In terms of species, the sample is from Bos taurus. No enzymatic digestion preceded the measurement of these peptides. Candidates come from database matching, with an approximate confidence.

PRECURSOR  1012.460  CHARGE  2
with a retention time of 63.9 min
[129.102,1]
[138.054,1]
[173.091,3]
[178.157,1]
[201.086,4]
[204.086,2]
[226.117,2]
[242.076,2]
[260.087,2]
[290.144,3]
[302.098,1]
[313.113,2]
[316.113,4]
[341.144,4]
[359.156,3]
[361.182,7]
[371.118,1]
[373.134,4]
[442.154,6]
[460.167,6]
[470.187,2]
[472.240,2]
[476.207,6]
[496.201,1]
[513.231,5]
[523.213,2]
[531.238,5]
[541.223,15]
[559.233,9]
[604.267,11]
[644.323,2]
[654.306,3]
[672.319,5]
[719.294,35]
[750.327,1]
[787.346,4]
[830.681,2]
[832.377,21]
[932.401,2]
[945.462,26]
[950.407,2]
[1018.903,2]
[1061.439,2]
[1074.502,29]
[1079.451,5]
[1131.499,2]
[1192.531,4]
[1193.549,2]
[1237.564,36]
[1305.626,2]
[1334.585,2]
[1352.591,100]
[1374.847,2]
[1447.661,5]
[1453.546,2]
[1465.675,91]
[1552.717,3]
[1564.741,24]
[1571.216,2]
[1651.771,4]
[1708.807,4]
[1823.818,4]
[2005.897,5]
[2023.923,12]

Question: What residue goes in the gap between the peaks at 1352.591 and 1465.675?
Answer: The interval measures 113.084 and matches leucine or isoleucine (L/I), residue mass 113.084.

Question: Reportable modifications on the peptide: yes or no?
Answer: No modification to report.

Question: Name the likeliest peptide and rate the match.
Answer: AEDGSVIDYELIDQDARD (confidence 0.99)

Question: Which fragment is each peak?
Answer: a2 = 173.091; b2 = 201.086; DGS-H2O internal = 242.076; DGS internal = 260.087; y2 = 290.144; EDG internal = 302.098; b3 = 316.113; DGSV internal = 359.156; y3 = 361.182; b4 = 373.134; b5-H2O = 442.154; b5 = 460.167; y4 = 476.207; a6 = 531.238; b6-H2O = 541.223; b6 = 559.233; y5 = 604.267; a7 = 644.323; b7-H2O = 654.306; b7 = 672.319; y6 = 719.294; b8 = 787.346; y7 = 832.377; b9-H2O = 932.401; y8 = 945.462; b9 = 950.407; b10-H2O = 1061.439; y9 = 1074.502; b10 = 1079.451; b11 = 1192.531; y10 = 1237.564; b12 = 1305.626; y11-H2O = 1334.585; y11 = 1352.591; y12-H2O = 1447.661; y12 = 1465.675; y13 = 1564.741; y14 = 1651.771; y15 = 1708.807; y16 = 1823.818